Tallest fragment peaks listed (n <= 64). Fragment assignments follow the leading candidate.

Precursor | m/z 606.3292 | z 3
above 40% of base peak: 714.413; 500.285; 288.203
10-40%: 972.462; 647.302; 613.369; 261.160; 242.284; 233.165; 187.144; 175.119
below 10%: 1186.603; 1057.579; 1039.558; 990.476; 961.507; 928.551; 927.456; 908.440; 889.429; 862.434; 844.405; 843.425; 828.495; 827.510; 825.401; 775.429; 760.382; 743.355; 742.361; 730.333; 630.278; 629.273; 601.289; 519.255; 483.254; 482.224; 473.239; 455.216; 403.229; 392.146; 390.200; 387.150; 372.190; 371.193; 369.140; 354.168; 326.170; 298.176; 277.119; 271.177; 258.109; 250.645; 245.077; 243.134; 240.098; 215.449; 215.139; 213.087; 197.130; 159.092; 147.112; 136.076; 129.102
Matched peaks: y1 +R 175.119; y2 +L 288.203; y3 +D 403.229; y4 +P 500.285; y4 2+ 250.645; y5 +I 613.369; y6 +T 714.413; y7 +I 827.510; y8 +T 928.551; y9 +E 1057.579; b2 +FL 261.160; b3 +E 390.200; b5 +QE 647.302; b6 +L 760.382; b7 +E 889.429; b8 +T 990.476; y2-NH3 271.177; y4-NH3 483.254; y5-H2O 2+ 298.176; b3-H2O 372.190; b5-NH3 630.278; b6-NH3 743.355; b8-H2O 972.462; b10-H2O 1186.603; a2 233.165; TI-CO internal 187.144; TI-H2O internal 197.130; PD internal 213.087; TI internal 215.139; EQ-H2O internal 240.098; LE internal 243.134; EQ internal 258.109; IPD internal 326.170; EQE-H2O internal 369.140; LEQ internal 371.193; EQE internal 387.150
What it could be:
1) FLEQELETITIPDLR - high
Share of listed intensity explained: 86% | Bond coverage: 12 of 14 | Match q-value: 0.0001 | Organism: Homo sapiens | Precursor neutral mass: 1815.966 Da | Order taken from the database: F1-L2, Q4-E5

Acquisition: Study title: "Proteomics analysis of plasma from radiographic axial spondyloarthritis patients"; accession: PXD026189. The sample derives from Homo sapiens. Conditions of this sample: material: depleted plasma; treatment: adalimumab; clinical group: axial spondyloarthritis, non-responder. Proteolytic enzyme: trypsin. Tandem mass spectra were obtained on Q Exactive HF.